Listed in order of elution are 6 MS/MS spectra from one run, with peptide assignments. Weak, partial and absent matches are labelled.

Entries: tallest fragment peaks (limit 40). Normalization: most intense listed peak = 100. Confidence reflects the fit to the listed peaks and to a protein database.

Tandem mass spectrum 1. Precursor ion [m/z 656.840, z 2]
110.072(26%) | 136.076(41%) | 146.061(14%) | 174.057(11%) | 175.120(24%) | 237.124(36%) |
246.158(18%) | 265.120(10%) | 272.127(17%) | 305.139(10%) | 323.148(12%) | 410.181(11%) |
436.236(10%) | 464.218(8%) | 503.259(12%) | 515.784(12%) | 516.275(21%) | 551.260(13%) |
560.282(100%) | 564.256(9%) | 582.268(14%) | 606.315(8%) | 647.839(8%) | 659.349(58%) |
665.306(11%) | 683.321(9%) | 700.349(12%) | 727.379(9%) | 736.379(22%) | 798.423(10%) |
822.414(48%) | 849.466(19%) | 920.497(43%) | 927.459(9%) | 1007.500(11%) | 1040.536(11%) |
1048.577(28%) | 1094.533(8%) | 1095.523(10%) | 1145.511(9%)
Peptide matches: {"TYQAIK[Carbamidomethyl]DFNR": "75%"}
Labelled peaks: 175.120: y1 | 436.236: y3 | 551.260: y4 | 736.379: y5 | 849.466: y6 | 920.497: y7 | 1048.577: y8 | 606.315: y9 2+ | 265.120: b2 | 464.218: b4 | 515.784: y8-H2O 2+ | 516.275: y8-NH3 2+ | 560.282: b5-NH3 | 1007.500: b8-NH3 | 237.124: a2 | 647.839: precursor-H2O 2+ | 136.076: immonium Y

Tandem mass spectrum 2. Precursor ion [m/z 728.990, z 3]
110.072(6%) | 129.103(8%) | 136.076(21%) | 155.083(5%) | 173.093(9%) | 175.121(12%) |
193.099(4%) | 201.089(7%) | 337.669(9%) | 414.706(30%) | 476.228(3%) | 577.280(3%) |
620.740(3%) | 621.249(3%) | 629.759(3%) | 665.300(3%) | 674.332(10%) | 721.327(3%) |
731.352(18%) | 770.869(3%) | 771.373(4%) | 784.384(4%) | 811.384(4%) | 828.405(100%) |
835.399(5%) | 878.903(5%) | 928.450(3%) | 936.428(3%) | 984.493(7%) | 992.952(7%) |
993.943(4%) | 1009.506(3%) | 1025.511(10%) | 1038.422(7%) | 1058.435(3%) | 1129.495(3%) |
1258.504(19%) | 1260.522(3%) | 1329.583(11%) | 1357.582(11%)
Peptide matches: none found

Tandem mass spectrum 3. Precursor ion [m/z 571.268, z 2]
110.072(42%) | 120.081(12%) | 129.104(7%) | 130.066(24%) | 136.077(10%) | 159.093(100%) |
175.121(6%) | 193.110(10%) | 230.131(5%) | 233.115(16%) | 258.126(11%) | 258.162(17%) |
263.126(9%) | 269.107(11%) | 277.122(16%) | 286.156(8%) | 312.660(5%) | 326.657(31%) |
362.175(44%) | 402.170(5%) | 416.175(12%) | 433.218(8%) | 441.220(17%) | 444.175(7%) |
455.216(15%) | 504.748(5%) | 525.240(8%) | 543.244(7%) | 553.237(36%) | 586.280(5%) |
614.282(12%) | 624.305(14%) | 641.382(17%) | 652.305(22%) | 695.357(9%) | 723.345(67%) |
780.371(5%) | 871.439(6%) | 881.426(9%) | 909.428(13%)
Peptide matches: {"HMFHVAWVD": "99%"}
Labelled peaks: 233.115: y2 | 269.107: b2 | 416.175: b3 | 553.237: b4 | 277.122: b4 2+ | 652.305: b5 | 326.657: b5 2+ | 723.345: b6 | 362.175: b6 2+ | 909.428: b7 | 455.216: b7 2+ | 504.748: b8 2+ | 525.240: a4 | 881.426: a7 | 230.131: internal AW-CO | 258.126: internal AW | 258.162: internal WV-CO | 286.156: internal WV | 110.072: immonium H | 120.081: immonium F | 159.093: immonium W

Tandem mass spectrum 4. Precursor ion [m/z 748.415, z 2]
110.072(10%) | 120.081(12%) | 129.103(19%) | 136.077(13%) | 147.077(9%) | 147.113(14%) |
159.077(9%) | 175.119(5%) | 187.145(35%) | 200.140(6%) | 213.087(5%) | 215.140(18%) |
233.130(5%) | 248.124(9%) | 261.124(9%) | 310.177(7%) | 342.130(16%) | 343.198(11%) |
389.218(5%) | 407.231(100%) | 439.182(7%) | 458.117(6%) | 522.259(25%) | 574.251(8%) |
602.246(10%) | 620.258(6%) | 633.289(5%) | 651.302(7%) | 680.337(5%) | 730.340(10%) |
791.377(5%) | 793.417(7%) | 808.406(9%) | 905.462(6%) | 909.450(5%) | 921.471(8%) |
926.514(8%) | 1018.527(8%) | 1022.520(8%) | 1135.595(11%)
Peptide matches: {"TIQVENSHLILTGA": "99%"}
Labelled peaks: 147.077: y2 | 248.124: y3 | 215.140: b2 | 343.198: b3 | 909.450: b8 | 1022.520: b9 | 1135.595: b10 | 187.145: a2 | 110.072: immonium H

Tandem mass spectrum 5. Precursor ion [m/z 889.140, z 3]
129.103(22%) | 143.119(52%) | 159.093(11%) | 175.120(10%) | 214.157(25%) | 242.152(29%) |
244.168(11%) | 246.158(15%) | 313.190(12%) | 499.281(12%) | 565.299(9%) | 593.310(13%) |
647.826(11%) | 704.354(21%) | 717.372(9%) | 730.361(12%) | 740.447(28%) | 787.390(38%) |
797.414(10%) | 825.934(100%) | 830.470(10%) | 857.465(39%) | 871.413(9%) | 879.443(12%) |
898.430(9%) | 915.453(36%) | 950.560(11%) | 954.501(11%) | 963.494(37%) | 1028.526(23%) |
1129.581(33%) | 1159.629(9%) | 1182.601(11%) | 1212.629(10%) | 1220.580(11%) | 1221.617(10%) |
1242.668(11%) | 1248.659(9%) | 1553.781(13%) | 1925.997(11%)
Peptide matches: {"[Carbamidomethyl]-IAAGEKIPLSQEEITLQGHAFEAR": "70%"}
Labelled peaks: 175.120: y1 | 246.158: y2 | 593.310: y5 | 730.361: y6 | 787.390: y7 | 915.453: y8 | 1028.526: y9 | 1129.581: y10 | 565.299: y10 2+ | 1242.668: y11 | 1925.997: y17 | 963.494: y17 2+ | 1212.629: y22 2+ | 242.152: b2 | 313.190: b3 | 740.447: b7 | 950.560: b9 | 898.430: y8-NH3 | 954.501: y17-H2O 2+ | 143.119: a1 | 214.157: a2

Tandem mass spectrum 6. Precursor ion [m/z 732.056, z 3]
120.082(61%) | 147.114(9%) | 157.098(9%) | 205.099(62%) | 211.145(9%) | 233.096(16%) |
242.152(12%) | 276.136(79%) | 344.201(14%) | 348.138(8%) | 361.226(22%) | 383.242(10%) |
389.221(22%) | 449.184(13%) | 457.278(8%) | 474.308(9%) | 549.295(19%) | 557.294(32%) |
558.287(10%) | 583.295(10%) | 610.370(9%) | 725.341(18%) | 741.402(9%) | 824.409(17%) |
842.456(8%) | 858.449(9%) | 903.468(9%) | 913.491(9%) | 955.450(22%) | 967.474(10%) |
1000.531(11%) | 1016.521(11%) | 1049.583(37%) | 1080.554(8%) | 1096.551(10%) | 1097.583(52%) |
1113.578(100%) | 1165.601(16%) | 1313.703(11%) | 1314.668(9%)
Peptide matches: unidentified

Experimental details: Taxonomy: Homo sapiens. Sample conditions: material: RNA pull-down eluate; treatment: bait: biotinylated sense HILPS RNA. Proteins were cut into peptides with trypsin. MS/MS on Q Exactive, fragmentation by HCD.